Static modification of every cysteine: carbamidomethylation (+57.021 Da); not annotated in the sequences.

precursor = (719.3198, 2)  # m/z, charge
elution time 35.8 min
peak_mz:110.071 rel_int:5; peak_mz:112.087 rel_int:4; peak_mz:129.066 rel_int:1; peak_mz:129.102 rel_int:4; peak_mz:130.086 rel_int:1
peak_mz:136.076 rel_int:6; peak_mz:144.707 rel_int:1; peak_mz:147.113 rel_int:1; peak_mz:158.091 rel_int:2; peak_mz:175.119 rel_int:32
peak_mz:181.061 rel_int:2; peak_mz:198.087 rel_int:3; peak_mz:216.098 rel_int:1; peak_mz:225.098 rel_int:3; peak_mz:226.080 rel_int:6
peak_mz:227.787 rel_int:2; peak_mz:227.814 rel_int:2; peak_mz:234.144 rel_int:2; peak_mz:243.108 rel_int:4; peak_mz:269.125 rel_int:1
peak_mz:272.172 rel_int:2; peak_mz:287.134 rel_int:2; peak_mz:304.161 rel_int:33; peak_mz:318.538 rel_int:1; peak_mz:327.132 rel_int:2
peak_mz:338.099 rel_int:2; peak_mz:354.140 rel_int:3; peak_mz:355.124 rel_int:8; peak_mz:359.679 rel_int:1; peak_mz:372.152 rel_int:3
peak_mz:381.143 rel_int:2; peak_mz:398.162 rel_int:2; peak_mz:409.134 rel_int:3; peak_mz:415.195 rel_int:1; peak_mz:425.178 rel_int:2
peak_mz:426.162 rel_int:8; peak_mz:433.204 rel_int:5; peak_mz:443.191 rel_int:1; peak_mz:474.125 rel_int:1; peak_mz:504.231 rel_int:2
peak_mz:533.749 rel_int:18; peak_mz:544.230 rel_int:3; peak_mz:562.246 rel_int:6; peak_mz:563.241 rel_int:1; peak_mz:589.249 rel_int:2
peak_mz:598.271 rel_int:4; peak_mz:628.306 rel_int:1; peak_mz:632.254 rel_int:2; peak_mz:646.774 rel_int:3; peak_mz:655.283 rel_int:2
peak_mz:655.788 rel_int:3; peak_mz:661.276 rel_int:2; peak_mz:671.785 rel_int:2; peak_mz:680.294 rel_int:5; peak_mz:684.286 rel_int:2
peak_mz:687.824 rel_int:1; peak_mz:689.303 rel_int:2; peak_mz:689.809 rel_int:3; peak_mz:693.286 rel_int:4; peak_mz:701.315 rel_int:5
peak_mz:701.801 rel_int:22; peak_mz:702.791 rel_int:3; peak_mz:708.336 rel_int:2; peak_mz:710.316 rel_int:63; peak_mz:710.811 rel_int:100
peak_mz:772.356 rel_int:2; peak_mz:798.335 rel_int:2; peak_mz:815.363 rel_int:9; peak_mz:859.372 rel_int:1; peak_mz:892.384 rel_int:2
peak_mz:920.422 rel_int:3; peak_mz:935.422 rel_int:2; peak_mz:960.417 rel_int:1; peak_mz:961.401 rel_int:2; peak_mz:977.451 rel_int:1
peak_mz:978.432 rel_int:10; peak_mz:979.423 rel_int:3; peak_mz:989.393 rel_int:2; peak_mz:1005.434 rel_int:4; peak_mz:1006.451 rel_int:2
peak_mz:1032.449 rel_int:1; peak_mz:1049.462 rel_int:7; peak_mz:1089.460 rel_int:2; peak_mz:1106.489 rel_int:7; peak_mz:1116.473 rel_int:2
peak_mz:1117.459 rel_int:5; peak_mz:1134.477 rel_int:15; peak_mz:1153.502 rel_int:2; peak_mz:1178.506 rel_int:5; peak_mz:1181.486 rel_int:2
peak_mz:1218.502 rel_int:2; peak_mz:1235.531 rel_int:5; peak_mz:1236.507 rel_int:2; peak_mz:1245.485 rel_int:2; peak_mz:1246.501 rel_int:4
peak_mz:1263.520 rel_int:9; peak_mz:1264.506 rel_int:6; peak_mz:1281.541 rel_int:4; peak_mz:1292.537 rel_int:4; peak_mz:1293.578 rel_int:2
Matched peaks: {"y1 +R": 175.119, "y2 +E": 304.161, "y3 +E": 433.204, "y4 +E": 562.246, "y5(2+) +R": 359.679, "y8(2+) +AYN": 533.749, "y9(2+) +E": 598.271, "y10(2+) +N": 655.283, "b2 +QN": 243.108, "b3 +E": 372.152, "b4 +A": 443.191, "b8": 1005.434, "b9 +E": 1134.477, "b10 +E": 1263.520, "y1-17": 158.091, "y2-17": 287.134, "y3-18": 415.195, "y4-18": 544.230, "y5-17": 701.315, "y6-17": 815.363, "y7-18": 977.451, "y7-17": 978.432, "y8-17": 1049.462, "y9-17": 1178.506, "y10-17": 1292.537, "y10-17(2+)": 646.774, "b2-18": 225.098, "b2-17": 226.080, "b3-18": 354.140, "b3-17": 355.124, "b4-18": 425.178, "b4-17": 426.162, "b7-17": 859.372, "b9-18": 1116.473, "b9-17": 1117.459, "b10-17": 1246.501, "a9": 1106.489, "a10": 1235.531, "prec-18(2+)": 710.316, "prec-17(2+)": 710.811, "immonium R-17": 112.087, "immonium Y": 136.076, "y10(2+) isotope": 655.788}
Putative IDs:
* QNEAYNREEER [99%]
Modifications: none | Chemical formula: C57H88N20O24 | Calculated mass: 1436.6280 Da | Precursor error: -2.1 ppm | Cleavages seen: 9 of 10 | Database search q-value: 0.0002 | Protein: Receptor-interacting serine/threonine-protein kinase 1 (Ripk1, Q60855) | Residues: 400-410 | Taxon: Mus musculus

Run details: Material from Mus musculus was analysed. The protease used was trypsin. The instrument in this experiment was Orbitrap Exploris 480; ions were fragmented by HCD.